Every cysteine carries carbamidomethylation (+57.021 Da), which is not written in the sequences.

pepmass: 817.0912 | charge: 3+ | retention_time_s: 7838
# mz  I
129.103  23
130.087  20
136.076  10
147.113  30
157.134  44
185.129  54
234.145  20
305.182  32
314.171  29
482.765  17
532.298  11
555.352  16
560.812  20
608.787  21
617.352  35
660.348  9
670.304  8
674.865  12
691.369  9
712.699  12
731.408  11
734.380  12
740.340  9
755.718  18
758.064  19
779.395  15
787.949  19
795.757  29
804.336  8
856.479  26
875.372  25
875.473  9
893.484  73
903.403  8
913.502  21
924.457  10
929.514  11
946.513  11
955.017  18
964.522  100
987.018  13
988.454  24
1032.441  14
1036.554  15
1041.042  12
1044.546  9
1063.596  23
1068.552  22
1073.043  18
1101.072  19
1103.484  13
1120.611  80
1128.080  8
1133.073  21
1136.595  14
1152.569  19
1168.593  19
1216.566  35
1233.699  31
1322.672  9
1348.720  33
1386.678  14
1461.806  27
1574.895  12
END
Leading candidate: IAEYM[+15.9949]NHLIDIGVAGFRIDASK [about even] or IAEYM[+15.9949]NHLIDIGVAGFRLDASK [about even]
The I/L forms fit the peaks equally well.
Measured neutral mass: 2448.252 Da
Identified fragments under the best match:
| m/z | ion |
|---|---|
| 129.103 | y1-H2O |
| 130.087 | y1-NH3 |
| 136.076 | Imm-Y |
| 147.113 | y1 |
| 157.134 | a2 |
| 185.129 | b2 |
| 234.145 | y2 |
| 305.182 | y3 |
| 314.171 | b3 |
| 482.765 | y9^2 |
| 532.298 | y10^2 |
| 560.812 | y11^2 |
| 608.787 | b10^2 |
| 617.352 | y12^2 |
| 674.865 | y13^2 |
| 712.699 | y19^3 |
| 731.408 | y14^2 |
| 755.718 | y20^3 |
| 779.395 | y21^3 |
| 787.949 | y15^2 |
| 795.757 | p-CH4SO^3 |
| 856.479 | y16^2 |
| 875.372 | b7 |
| 875.473 | y8-H2O |
| 893.484 | y8 |
| 913.502 | y17^2 |
| 924.457 | b8-CH4SO |
| 946.513 | y9-H2O |
| 955.017 | y18-CH4SO^2 |
| 964.522 | y9 |
| 987.018 | y18^2 |
| 988.454 | b8 |
| 1036.554 | y19-CH4SO^2 |
| 1063.596 | y10 |
| 1068.552 | y19^2 |
| 1073.043 | b19^2 |
| 1101.072 | y20-CH4SO^2 |
| 1120.611 | y11 |
| 1133.073 | y20^2 |
| 1136.595 | y21-CH4SO^2 |
| 1152.569 | b10-CH4SO |
| 1168.593 | y21^2 |
| 1216.566 | b10 |
| 1233.699 | y12 |
| 1322.672 | b12-CH4SO |
| 1348.720 | y13 |
| 1386.678 | b12 |
| 1461.806 | y14 |
| 1574.895 | y15 |

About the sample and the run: The biological source of the sample is Homo sapiens. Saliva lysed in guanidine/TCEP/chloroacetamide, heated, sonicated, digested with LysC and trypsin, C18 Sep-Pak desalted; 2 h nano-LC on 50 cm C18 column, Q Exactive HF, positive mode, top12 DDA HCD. Experimental condition: material: stimulated saliva; extract: LysC and trypsin digest; method: nano-LC C18 reversed phase, Q Exactive HF, top12 DDA HCD. Digestion was done with trypsin. Fragmented using HCD.